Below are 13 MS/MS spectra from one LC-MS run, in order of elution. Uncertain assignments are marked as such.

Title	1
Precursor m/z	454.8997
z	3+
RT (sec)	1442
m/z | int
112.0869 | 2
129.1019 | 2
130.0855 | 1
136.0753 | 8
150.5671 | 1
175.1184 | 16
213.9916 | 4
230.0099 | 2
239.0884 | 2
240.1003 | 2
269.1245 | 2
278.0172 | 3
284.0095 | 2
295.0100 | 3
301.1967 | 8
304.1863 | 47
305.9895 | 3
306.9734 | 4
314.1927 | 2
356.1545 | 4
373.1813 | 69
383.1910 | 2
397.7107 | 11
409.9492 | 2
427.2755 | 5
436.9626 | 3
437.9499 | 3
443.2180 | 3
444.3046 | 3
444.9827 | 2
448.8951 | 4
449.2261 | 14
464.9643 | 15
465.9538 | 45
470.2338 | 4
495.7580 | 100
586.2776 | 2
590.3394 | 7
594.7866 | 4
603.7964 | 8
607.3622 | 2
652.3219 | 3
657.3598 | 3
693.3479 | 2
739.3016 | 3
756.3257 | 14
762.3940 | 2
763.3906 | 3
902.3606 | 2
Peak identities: y1 175.1184, y3 444.3046, y4 607.3622, y4^2 304.1863, y8^2 495.7580, y10^2 603.7964, b3 373.1813, b4 470.2338, b7 756.3257, b10^2 594.7866, y2-NH3 314.1927, y3-NH3 427.2755, y4-NH3 590.3394, y6-NH3 762.3940, b3-NH3 356.1545, b7-NH3 739.3016, b8-NH3 902.3606, b10-NH3^2 586.2776, prec-H2O^3 448.8951, prec-NH3^3 449.2261, int(PNG) 269.1245, imm R-NH3 112.0869, imm Y 136.0753
Peptide matches:
* RTDPNGDYIRR, almost certain
Matched intensity: 71%

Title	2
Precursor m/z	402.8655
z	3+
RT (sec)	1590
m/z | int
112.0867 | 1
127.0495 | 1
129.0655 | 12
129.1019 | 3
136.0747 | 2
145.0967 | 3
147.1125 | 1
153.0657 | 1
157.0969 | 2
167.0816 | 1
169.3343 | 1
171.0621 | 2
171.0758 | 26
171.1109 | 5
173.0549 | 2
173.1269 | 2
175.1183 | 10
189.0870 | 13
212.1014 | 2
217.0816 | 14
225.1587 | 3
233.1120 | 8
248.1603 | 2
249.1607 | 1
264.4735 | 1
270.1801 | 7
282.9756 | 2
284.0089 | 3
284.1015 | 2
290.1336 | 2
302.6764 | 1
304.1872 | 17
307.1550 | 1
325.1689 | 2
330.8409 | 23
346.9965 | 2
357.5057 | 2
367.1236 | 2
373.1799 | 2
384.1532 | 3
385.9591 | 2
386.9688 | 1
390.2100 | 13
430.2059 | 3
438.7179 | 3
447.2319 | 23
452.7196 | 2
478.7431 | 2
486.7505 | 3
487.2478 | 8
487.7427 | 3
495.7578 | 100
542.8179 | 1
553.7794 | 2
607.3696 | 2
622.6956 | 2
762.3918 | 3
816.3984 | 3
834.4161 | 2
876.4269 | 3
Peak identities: y1 175.1183, y4 607.3696, y4^2 304.1872, y6^2 390.2100, y7^2 447.2319, y8^2 495.7578, y8^3 330.8409, b2 217.0816, y6-NH3 762.3918, y7-NH3 876.4269, y7-NH3^2 438.7179, y8-H2O^2 486.7505, y8-NH3^2 487.2478, a2 189.0870, int(GD) 173.0549, int(PN) 212.1014, int(DPNG) 384.1532, imm R-NH3 112.0867, imm Y 136.0747
Peptide matches:
* TDPNGDYIRR, almost certain
Matched intensity: 66%

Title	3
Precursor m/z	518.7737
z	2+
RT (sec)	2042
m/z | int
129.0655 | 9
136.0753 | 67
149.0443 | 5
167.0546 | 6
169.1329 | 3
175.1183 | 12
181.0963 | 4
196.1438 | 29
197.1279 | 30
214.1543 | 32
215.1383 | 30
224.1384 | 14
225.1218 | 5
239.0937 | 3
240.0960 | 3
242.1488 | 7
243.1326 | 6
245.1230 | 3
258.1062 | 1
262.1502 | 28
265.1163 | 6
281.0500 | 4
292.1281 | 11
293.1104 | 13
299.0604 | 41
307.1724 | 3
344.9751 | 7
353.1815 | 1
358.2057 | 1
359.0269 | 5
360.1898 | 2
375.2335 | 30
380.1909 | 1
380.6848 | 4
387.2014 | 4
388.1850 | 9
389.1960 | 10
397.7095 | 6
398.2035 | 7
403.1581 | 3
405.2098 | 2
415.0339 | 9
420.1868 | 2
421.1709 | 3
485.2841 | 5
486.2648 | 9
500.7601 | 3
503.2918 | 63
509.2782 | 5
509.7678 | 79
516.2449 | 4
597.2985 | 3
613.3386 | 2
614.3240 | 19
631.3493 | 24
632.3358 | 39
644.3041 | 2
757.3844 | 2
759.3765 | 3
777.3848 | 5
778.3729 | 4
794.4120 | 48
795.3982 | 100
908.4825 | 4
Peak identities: y1 175.1183, y2 262.1502, y3 375.2335, y4 503.2918, y5 632.3358, y6 795.3982, y6^2 398.2035, y7 908.4825, b2 242.1488, b3 405.2098, y2-NH3 245.1230, y3-NH3 358.2057, y4-H2O 485.2841, y4-NH3 486.2648, y5-H2O 614.3240, y6-H2O 777.3848, y6-NH3 778.3729, y6-H2O^2 389.1960, b2-H2O 224.1384, b2-NH3 225.1218, b3-H2O 387.2014, b3-NH3 388.1850, b4-H2O 516.2449, b5-H2O 644.3041, b6-H2O 757.3844, a2 214.1543, prec-H2O^2 509.7678, int(Q[Deamidated]Q) 258.1062, int(YQ[Deamidated]-CO) 265.1163, int(YQ[Deamidated]) 293.1104, int(YQ[Deamidated]Q) 421.1709, imm Y 136.0753
Peptide matches:
* QIYQ[Deamidated]QLSR, almost certain
Matched intensity: 65%

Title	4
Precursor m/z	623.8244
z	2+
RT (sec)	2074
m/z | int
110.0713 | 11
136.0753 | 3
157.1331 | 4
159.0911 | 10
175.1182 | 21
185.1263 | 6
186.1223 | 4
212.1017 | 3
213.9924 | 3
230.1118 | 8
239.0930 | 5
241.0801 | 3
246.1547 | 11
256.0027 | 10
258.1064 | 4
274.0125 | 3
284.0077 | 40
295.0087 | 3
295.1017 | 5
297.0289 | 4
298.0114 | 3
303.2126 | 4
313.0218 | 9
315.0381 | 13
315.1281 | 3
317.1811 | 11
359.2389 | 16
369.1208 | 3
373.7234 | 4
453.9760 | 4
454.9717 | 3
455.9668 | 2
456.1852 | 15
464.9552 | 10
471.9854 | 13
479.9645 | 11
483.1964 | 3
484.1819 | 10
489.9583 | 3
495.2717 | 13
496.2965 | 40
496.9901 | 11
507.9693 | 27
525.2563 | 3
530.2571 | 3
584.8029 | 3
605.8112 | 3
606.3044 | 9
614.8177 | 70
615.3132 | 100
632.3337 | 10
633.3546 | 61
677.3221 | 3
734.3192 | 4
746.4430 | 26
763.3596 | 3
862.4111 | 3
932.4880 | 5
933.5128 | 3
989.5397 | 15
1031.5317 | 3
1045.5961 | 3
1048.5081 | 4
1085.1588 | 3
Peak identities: y1 175.1182, y2 246.1547, y3 359.2389, y4 496.2965, y5 633.3546, y5^2 317.1811, y6 746.4430, y6^2 373.7234, y8 989.5397, y8^2 495.2717, b2 258.1064, b3 315.1281, b2-NH3 241.0801, b4-H2O 483.1964, b4-NH3 484.1819, b6-NH3 734.3192, a2 230.1118, prec-H2O^2 614.8177, prec-NH3^2 615.3132, int(LA-CO) 157.1331, int(LA) 185.1263, imm H 110.0713, imm W 159.0911
Peptide matches:
* QEGWIHHLAR, almost certain
Matched intensity: 63%

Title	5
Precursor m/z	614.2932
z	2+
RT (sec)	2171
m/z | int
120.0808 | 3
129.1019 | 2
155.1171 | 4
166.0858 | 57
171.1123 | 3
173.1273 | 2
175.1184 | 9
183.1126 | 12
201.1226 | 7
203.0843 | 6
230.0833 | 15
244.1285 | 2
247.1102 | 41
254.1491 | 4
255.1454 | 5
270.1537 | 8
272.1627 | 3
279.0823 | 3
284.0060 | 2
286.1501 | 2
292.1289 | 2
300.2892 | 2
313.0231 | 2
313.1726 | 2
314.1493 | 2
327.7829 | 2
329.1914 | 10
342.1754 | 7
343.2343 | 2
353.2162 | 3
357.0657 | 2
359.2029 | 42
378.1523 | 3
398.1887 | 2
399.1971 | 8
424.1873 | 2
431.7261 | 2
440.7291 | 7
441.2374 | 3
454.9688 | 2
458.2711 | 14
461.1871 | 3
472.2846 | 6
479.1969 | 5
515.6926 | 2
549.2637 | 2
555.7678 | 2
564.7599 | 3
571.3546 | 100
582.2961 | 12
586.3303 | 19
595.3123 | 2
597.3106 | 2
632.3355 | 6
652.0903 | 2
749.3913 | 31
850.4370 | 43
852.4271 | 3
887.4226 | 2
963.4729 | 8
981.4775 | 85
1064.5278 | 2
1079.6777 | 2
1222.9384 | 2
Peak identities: y1 175.1184, y3 359.2029, y4 458.2711, y5 586.3303, y6 749.3913, y7 850.4370, y8 981.4775, y9^2 564.7599, b2 247.1102, b3 378.1523, b4 479.1969, y3-NH3 342.1754, y8-H2O 963.4729, b2-CH4SO 183.1126, b4-H2O 461.1871, prec-CH4SO^2 582.2961, int(M[Oxidation]M) 279.0823, int(YQ) 292.1289
Peptide matches:
* VM[Oxidation]MTYQVPSR, almost certain
Matched intensity: 52%

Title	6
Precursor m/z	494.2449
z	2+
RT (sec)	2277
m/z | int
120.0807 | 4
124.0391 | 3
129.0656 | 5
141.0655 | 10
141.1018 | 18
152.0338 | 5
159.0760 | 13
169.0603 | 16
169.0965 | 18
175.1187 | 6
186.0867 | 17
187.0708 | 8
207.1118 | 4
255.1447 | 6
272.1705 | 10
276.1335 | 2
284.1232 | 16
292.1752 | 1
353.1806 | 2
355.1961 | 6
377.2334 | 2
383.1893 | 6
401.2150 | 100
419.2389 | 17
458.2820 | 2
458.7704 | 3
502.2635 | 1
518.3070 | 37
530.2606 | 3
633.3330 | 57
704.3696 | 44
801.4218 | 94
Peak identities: y1 175.1187, y2 272.1705, y3 419.2389, y4 518.3070, y5 633.3330, y6 704.3696, y7 801.4218, y7^2 401.2150, b2 187.0708, b3 284.1232, y2-NH3 255.1447, b2-H2O 169.0603, a2 159.0760, int(PA-CO) 141.1018, int(PA) 169.0965, int(PADV) 383.1893, int(PADVF) 530.2606, imm F 120.0807
Peptide matches:
* GQ[Deamidated]PADVFPR, highly likely
Matched intensity: 88%

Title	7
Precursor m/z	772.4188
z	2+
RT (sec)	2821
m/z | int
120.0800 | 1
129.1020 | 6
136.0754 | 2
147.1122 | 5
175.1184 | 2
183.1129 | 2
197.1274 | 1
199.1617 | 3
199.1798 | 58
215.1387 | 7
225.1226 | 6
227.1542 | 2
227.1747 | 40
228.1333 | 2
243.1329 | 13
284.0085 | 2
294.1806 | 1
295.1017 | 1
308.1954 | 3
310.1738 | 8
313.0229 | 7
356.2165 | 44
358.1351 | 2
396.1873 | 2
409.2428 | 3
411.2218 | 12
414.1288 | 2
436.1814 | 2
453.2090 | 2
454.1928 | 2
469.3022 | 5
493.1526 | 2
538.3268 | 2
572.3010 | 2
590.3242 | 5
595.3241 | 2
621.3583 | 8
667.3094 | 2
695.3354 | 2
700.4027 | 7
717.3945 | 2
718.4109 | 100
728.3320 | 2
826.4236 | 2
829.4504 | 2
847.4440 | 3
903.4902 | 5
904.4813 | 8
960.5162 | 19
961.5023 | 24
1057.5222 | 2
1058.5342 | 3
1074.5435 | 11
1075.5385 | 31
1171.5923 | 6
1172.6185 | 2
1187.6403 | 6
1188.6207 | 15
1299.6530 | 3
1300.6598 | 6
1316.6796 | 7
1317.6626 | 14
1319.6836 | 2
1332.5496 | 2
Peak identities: y1 147.1122, y2 310.1738, y3 411.2218, y5 621.3583, y6 718.4109, y8 903.4902, y9 960.5162, y10 1075.5385, y11 1188.6207, y12 1317.6626, b2 227.1747, b3 356.2165, b4 469.3022, b8 826.4236, y1-H2O 129.1020, y6-H2O 700.4027, y10-H2O 1057.5222, y11-NH3 1171.5923, y12-H2O 1299.6530, a2 199.1798, int(LT-H2O) 197.1274, int(LT) 215.1387, int(IE-H2O) 225.1226, int(IE) 243.1329, int(PPL) 308.1954, int(N[Deamidated]GGQ) 358.1351, int(PPLT) 409.2428, imm Y 136.0754, y10-H2O isotope 1058.5342
Peptide matches:
* IIELN[Deamidated]GGQPPLTYK, more likely than not
* IIELNGGQ[Deamidated]PPLTYK, less likely
The peaks do not settle the modification site.

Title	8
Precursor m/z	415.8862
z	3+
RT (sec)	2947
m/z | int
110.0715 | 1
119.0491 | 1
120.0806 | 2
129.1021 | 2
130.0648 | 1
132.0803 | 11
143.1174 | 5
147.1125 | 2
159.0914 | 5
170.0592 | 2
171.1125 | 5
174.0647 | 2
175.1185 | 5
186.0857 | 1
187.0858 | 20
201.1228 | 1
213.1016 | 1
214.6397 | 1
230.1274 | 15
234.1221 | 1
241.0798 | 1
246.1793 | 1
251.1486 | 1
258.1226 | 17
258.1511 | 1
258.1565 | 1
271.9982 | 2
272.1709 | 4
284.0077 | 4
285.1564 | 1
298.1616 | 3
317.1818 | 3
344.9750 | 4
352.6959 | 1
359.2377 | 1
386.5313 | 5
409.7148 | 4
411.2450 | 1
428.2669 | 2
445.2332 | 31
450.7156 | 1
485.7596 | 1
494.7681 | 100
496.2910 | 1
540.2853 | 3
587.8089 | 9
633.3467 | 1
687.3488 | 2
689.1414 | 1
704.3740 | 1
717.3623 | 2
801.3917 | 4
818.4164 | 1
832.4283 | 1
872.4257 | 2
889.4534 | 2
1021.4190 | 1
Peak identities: y1 175.1185, y2 272.1709, y3 428.2669, y3^2 214.6397, y5 704.3740, y5^2 352.6959, y6 818.4164, y6^2 409.7148, y7 889.4534, y7^2 445.2332, y8^2 494.7681, y9^2 587.8089, b2 258.1226, y3-NH3 411.2450, y4-NH3 540.2853, y5-NH3 687.3488, y6-NH3 801.3917, y7-NH3 872.4257, y8-H2O^2 485.7596, a2 230.1274, int(VA-CO) 143.1174, int(VA) 171.1125, int(AN) 186.0857, int(VAN) 285.1564, imm F 120.0806, imm W 159.0914
Peptide matches:
* AWVANFERPR, almost certain
Matched intensity: 73%

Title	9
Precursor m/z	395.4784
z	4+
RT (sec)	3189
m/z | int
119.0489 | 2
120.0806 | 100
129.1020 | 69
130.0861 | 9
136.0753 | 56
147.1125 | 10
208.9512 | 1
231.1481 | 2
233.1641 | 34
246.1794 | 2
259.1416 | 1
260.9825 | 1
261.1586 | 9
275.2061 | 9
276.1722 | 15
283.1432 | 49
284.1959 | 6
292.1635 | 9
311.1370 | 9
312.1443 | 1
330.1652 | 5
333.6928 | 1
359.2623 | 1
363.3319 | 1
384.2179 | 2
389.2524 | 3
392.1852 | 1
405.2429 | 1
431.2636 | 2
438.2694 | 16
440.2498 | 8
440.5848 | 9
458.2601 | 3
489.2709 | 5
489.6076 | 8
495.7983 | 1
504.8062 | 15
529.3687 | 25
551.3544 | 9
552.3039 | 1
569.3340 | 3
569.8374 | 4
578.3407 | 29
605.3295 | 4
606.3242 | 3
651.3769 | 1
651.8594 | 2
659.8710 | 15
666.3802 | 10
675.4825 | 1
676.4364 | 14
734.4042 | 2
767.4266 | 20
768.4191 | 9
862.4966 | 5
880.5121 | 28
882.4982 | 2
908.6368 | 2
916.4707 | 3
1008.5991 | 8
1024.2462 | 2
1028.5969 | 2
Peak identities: y1 147.1125, y2 275.2061, y3 438.2694, y4 551.3544, y5 666.3802, y5^2 333.6928, y6 767.4266, y6^2 384.2179, y7 880.5121, y8 1008.5991, y8^2 504.8062, y9^2 578.3407, y10^2 659.8710, y10^3 440.2498, y11^3 489.2709, b2 261.1586, y1-H2O 129.1020, y1-NH3 130.0861, y7-H2O 862.4966, y8-H2O^2 495.7983, y9-H2O^2 569.3340, a2 233.1641, int(FK) 276.1722, int(FY-CO) 283.1432, int(YK) 292.1635, int(FY) 311.1370, int(LTD) 330.1652, int(FKL) 389.2524, int(KLTD) 458.2601, imm F 120.0806, imm Y 136.0753, y10^3 isotope 440.5848, y11^3 isotope 489.6076
Peptide matches:
* LFYFKLTDLYKK, almost certain
Matched intensity: 85%

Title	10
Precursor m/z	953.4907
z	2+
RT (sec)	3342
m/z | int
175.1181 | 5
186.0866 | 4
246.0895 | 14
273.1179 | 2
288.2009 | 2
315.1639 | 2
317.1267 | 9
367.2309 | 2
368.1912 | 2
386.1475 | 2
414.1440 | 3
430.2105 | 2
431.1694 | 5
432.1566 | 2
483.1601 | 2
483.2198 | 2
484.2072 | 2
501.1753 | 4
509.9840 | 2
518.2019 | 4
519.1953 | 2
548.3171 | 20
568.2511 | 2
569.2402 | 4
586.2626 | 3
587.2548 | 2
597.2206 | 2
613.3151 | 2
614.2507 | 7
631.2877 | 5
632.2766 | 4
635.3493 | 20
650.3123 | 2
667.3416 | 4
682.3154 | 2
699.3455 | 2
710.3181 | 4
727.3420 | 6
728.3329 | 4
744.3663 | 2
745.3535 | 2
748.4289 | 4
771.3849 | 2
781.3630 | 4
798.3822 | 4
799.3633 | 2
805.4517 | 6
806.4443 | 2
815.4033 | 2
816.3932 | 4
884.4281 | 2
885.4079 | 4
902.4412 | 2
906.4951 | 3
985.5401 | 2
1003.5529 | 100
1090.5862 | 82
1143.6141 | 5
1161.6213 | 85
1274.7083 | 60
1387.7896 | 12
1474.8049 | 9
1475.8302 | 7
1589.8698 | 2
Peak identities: y1 175.1181, y2 288.2009, y4 548.3171, y5 635.3493, y6 748.4289, y7 805.4517, y8 906.4951, y9 1003.5529, y10 1090.5862, y11 1161.6213, y12 1274.7083, y13 1387.7896, y14 1474.8049, b2 246.0895, b3 317.1267, b4 432.1566, b6 632.2766, b7 745.3535, b8 816.3932, y9-H2O 985.5401, y11-H2O 1143.6141, b4-H2O 414.1440, b5-H2O 501.1753, b6-H2O 614.2507, b7-H2O 727.3420, b7-NH3 728.3329, b8-H2O 798.3822, b8-NH3 799.3633, b9-H2O 885.4079, int(NA) 186.0866
Peptide matches:
* MNAN[Deamidated]SLLASPTGLSPYLR, highly likely
Matched intensity: 85%

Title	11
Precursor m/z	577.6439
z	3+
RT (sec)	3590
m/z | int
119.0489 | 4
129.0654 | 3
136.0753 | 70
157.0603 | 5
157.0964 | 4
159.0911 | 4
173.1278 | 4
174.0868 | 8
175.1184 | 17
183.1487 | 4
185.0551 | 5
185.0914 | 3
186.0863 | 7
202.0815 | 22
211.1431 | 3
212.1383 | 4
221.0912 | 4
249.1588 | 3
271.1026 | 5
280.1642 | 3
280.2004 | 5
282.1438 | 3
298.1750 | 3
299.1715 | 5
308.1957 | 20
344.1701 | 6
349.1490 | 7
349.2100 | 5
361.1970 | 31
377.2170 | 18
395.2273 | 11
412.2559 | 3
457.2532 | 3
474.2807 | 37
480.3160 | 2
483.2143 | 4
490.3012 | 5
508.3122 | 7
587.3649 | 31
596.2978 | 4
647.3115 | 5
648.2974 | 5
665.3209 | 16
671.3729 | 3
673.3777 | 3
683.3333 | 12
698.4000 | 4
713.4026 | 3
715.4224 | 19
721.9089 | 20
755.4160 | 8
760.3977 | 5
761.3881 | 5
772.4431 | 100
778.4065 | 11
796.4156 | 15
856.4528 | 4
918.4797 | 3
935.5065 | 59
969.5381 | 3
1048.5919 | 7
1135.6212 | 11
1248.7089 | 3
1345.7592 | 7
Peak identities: y1 175.1184, y2 361.1970, y3 474.2807, y4 587.3649, y5 715.4224, y6 772.4431, y7 935.5065, y8 1048.5919, y9 1135.6212, y10 1248.7089, y11 1345.7592, y11^2 673.3777, y12^2 721.9089, b2 202.0815, b5 483.2143, b6 596.2978, b7 683.3333, b8 796.4156, y2-NH3 344.1701, y3-NH3 457.2532, y5-NH3 698.4000, y6-NH3 755.4160, y7-NH3 918.4797, y12-NH3^2 713.4026, b2-NH3 185.0551, b3-H2O 271.1026, b7-H2O 665.3209, b8-H2O 778.4065, a2 174.0868, int(SP-CO) 157.0964, int(PL-CO) 183.1487, int(SP) 185.0914, int(GQ) 186.0863, int(PL) 211.1431, int(YG) 221.0912, int(PLS-H2O) 280.1642, int(SPP) 282.1438, int(PLS) 298.1750, int(GQL) 299.1715, int(PPL) 308.1957, int(YGQ) 349.1490, int(SPPL) 395.2273, int(GQLL) 412.2559, int(PPLSL) 508.3122, int(PPLSLY) 671.3729, imm Y 136.0753, imm W 159.0911
Peptide matches:
* NSSPPLSLYGQLLWR, almost certain
Matched intensity: 88%

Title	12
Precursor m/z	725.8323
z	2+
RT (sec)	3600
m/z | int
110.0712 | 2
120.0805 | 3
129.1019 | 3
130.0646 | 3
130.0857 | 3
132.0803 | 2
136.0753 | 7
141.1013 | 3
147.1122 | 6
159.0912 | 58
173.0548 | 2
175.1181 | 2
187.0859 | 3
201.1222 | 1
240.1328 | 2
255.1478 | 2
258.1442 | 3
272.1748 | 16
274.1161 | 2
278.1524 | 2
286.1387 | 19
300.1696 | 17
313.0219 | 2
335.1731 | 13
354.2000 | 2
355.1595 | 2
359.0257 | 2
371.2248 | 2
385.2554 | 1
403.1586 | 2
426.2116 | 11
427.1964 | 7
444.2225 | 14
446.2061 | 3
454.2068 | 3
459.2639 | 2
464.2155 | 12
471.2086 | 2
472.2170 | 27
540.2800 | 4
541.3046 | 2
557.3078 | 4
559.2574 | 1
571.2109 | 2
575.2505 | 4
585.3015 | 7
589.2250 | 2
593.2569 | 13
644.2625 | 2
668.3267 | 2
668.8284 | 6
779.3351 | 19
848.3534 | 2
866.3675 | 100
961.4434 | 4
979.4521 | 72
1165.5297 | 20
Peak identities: y1 147.1122, y2 278.1524, y3 335.1731, y4 464.2155, y5 593.2569, y6 779.3351, y7 866.3675, y8 979.4521, y9 1165.5297, b2 173.0548, b3 286.1387, b4 472.2170, b5 585.3015, y1-H2O 129.1019, y1-NH3 130.0857, y4-H2O 446.2061, y5-H2O 575.2505, y7-H2O 848.3534, y8-H2O 961.4434, b4-H2O 454.2068, a3 258.1442, a4 444.2225, a5 557.3078, int(IS) 201.1222, int(LW-CO) 272.1748, int(SW) 274.1161, int(LW) 300.1696, int(SWE) 403.1586, imm W 159.0912
Peptide matches:
* GDLWISWEEGMK, almost certain
Matched intensity: 84%

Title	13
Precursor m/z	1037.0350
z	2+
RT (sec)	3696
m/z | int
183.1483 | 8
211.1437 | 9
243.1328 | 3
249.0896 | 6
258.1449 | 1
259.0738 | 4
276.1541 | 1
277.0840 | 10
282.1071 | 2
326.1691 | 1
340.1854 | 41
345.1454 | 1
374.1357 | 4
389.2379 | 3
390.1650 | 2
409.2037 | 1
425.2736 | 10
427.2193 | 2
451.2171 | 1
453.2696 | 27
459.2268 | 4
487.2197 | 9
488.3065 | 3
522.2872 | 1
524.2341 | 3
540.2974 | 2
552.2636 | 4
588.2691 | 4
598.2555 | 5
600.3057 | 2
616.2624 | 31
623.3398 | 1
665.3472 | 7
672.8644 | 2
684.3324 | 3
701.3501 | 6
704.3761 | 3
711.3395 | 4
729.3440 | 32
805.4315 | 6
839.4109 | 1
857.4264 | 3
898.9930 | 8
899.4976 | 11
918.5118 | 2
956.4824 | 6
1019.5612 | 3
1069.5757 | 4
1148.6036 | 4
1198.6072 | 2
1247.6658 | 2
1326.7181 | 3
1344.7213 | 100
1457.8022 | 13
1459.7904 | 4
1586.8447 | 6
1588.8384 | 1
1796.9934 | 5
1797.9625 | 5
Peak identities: y2 276.1541, y3 389.2379, y4 488.3065, y6 704.3761, y7 805.4315, y8 918.5118, y9 1019.5612, y10 1148.6036, y11 1247.6658, y12 1344.7213, y12^2 672.8644, y13 1457.8022, y14 1586.8447, y16 1796.9934, y16^2 898.9930, b2 277.0840, b3 374.1357, b4 487.2197, b5 616.2624, b6 729.3440, y2-H2O 258.1449, y12-H2O 1326.7181, b2-H2O 259.0738, b5-CH4SO 552.2636, b5-H2O 598.2555, b6-CH4SO 665.3472, b6-H2O 711.3395, a2 249.0896, a4 459.2268, a5 588.2691, a6 701.3501, int(PL-CO) 183.1483, int(PL) 211.1437, int(LE) 243.1328, int(PVE) 326.1691, int(EPL) 340.1854, int(PVET) 427.2193, int(PLEI) 453.2696, int(PVETI) 540.2974, y16^2 isotope 899.4976
Peptide matches:
* M[Oxidation]EPLEIPVETITSEVIEK, almost certain
Matched intensity: 88%

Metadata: Organism of origin: Homo sapiens. enzyme=trypsin. Fragmentation used: HCD.